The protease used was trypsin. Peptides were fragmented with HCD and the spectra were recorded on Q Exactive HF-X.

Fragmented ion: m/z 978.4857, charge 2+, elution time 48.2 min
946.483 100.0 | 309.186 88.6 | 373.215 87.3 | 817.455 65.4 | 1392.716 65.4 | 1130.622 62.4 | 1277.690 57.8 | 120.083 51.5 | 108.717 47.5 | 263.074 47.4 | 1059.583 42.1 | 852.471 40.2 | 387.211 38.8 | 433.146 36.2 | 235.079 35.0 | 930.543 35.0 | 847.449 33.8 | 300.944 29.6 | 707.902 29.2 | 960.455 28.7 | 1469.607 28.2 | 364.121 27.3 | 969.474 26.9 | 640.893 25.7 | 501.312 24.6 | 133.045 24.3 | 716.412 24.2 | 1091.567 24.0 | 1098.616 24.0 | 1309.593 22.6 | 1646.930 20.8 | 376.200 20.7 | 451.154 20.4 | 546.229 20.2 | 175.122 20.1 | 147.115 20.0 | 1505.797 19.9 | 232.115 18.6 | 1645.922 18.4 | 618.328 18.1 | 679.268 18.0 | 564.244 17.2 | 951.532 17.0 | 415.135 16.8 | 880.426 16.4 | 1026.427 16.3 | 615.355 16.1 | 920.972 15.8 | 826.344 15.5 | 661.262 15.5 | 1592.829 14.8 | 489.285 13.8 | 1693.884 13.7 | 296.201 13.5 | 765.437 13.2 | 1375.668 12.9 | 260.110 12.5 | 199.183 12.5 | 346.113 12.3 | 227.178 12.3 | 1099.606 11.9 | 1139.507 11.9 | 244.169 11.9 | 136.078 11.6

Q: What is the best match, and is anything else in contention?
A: N(deam)M(ox)TSLDFAEITTNKPEK
Reliability: 99%

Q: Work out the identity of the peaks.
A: y1 = 147.115, y3 = 373.215, y4 = 501.312, y5 = 615.355, y6 = 716.412, y7 = 817.455, y8 = 930.543, y9 = 1059.583, y10 = 1130.622, y11 = 1277.690, y12 = 1392.716, y13 = 1505.797, y14 = 1592.829, y15 = 1693.884, y15 2+ = 847.449, y16 2+ = 920.972, b2 = 263.074, b3 = 364.121, b4 = 451.154, b5 = 564.244, b6 = 679.268, b7 = 826.344, b9 = 1026.427, b10 = 1139.507, b3-H2O = 346.113, b4-H2O = 433.146, b5-H2O = 546.229, b6-H2O = 661.262, a2 = 235.079, prec-CH4SO 2+ = 946.483, prec-H2O 2+ = 969.474, F immonium = 120.083

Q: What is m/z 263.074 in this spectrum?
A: At m/z 263.074: b2, corresponding to the first 2 residues (NM), charge 1+.